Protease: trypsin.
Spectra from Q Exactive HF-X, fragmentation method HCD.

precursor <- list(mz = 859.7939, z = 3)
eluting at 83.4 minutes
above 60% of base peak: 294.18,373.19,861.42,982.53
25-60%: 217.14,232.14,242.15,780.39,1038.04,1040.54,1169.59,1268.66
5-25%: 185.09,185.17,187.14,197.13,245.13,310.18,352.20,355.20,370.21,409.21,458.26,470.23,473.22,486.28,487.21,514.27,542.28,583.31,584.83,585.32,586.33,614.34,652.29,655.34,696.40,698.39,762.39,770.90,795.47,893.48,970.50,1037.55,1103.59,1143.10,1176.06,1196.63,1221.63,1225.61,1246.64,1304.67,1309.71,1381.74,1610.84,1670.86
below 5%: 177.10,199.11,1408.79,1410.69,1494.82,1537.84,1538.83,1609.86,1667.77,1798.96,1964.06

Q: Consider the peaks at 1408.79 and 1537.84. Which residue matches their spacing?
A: The gap amounts to 129.05; the matching residue is glutamate (E) at residue mass 129.04.

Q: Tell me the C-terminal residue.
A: That is lysine (K).

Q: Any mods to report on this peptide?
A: No, nothing to report.

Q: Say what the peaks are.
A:
* 373.19 = b3
* 294.18 = y2
* 982.53 = y16 2+
* 217.14 = a2
* 1038.04 = y17-NH3 2+
* 1169.59 = y9
* 780.39 = y6
* 1268.66 = y10
* 242.15 = int. LQ
* 1040.54 = y8
* 652.29 = y5
* 1196.63 = b10
* 245.13 = b2
* 486.28 = b4
* 893.48 = y7
* 1037.55 = y17-H2O 2+
* 696.40 = int. PEKDII
* 542.28 = b9 2+
* 762.39 = y6-H2O
* 1381.74 = y11
* 614.34 = b5
* 583.31 = int. PEKDI
* 470.23 = int. PEKD
* 355.20 = int. PEK
* 370.21 = int. QIQ
* 409.21 = y3
* 1609.86 = y13
* 1408.79 = b12
* 1494.82 = y12
* 1538.83 = b13 iso1
* 1537.84 = b13
* 1964.06 = y16

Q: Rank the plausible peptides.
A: MLQIQPEKDIIVEFIKNEDFK
Confidence: 99%

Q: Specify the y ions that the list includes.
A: y2, y3, y5, y6, y7, y8, y9, y10, y11, y12, y13 and y16.

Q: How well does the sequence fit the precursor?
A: Taking 859.7926 as the calculated m/z, the error equals +1.5 ppm.

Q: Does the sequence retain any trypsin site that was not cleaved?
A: 2, after K8 and K16.

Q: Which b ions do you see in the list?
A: b2, b3, b4, b5, b9, b10, b12 and b13.